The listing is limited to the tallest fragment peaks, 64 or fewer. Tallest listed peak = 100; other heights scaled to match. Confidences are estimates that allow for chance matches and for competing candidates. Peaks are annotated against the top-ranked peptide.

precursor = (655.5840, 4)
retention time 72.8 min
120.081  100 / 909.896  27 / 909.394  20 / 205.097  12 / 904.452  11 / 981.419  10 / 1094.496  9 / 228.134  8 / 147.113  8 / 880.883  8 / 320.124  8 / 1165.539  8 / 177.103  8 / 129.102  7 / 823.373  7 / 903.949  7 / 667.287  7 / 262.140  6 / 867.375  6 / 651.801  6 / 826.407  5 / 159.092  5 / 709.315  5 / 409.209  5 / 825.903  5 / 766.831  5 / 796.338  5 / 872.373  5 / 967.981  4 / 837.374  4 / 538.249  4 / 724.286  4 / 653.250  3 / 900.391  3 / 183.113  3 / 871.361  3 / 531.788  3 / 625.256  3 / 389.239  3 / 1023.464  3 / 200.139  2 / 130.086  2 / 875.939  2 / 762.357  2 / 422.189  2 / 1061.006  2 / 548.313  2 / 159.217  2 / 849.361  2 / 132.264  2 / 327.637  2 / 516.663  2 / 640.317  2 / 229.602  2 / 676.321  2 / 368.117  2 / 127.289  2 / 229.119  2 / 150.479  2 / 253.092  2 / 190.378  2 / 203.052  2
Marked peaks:
| m/z | ion |
|---|---|
| 147.113 | y1 |
| 531.788 | y9^2+ |
| 676.321 | y11^2+ |
| 825.903 | y13^2+ |
| 903.949 | y15^2+ |
| 967.981 | y16^2+ |
| 1061.006 | y17^2+ |
| 228.134 | b2 |
| 129.102 | y1-18 |
| 130.086 | y1-17 |
| 200.139 | a2 |
| 159.092 | imm(W) |
| 826.407 | y13^2+ isotope |
| 904.452 | y15^2+ isotope |
Candidates, best first:
* LNLGTWQGVWLC(cam)EHRNHAGSRK [90%]
Mods: carbamidomethylation on C12 | Mass error: +1.2 ppm | Intensity explained: 18% | Bond coverage: 8 of 21 | Protein match: Uncharacterized protein LOC113507629 (LOC113507629, A0A7E5X1L7) | Position in protein: 120-141 | Taxon: Trichoplusia ni | Residues the ladder does not order: L1-N2, L3-T5, G8-V9, W10-L11, C12-E13, H14-R21

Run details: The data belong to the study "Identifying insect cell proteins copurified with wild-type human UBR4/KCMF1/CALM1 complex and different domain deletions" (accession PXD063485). Derived from Trichoplusia ni. Protein cleavage by trypsin. Measured on Orbitrap Exploris 480 (HCD).